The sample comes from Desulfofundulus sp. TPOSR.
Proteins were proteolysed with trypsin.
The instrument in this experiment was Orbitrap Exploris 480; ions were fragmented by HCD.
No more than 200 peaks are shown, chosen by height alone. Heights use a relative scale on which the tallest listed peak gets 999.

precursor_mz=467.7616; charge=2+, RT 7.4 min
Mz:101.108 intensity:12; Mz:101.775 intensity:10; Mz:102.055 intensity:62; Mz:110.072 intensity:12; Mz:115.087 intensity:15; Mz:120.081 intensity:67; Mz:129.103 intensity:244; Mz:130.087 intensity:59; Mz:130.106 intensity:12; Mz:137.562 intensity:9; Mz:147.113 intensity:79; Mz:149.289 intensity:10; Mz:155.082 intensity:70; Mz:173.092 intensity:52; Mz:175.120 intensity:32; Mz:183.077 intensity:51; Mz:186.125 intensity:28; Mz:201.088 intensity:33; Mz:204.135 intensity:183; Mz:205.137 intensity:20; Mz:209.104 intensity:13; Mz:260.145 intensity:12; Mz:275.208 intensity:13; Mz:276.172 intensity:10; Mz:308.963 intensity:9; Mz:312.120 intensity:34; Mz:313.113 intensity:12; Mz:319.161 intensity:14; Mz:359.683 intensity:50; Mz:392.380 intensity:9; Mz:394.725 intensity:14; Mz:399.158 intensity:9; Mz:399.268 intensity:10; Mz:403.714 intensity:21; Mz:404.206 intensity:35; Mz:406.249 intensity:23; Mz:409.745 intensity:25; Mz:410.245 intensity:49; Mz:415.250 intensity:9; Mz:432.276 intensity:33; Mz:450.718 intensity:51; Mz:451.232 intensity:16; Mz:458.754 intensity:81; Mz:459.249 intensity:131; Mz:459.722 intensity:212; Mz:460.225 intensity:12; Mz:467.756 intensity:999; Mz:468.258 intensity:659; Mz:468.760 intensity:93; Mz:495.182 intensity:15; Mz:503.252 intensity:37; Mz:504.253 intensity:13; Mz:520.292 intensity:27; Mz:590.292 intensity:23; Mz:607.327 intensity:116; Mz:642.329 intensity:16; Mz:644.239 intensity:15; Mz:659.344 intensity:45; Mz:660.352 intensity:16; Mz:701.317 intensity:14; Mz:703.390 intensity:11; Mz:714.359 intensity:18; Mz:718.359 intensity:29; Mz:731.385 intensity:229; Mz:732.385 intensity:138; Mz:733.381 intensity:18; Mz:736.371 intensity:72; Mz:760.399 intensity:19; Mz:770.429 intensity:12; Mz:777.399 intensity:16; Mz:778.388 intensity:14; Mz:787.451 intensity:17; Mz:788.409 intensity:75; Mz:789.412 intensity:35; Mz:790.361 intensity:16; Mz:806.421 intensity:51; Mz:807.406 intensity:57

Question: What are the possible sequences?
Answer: FKRPSDGK (confidence 0.99)

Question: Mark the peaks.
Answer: 147.113 y1, 204.135 y2, 319.161 y3, 503.252 y5, 659.344 y6, 787.451 y7, 276.172 b2, 432.276 b3, 731.385 b6, 788.409 b7, 129.103 y1-H2O, 130.087 y1-NH3, 186.125 y2-H2O, 642.329 y6-NH3, 770.429 y7-NH3, 415.250 b3-NH3, 714.359 b6-NH3, 703.390 a6, 458.754 precursor-H2O 2+, 459.249 precursor-NH3 2+, 101.108 Imm-K, 120.081 Imm-F, 130.106 y1-H2O isotope, 205.137 y2 isotope, 504.253 y5 isotope, 660.352 y6 isotope, 732.385 b6 isotope, 789.412 b7 isotope

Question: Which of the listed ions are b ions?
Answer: b2, b3, b6 and b7.

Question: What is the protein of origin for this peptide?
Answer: Putative adenylylsulfate reductase-associated electron transfer protein QmoB (SAMN02745219_03060, A0A1M6L585, Desulfofundulus thermosubterraneus), residues 284 to 291.

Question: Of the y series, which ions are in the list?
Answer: y1, y2, y3, y5, y6 and y7.

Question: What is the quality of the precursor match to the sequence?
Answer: Using the theoretical m/z of 467.7589, one obtains an error of +5.8 ppm.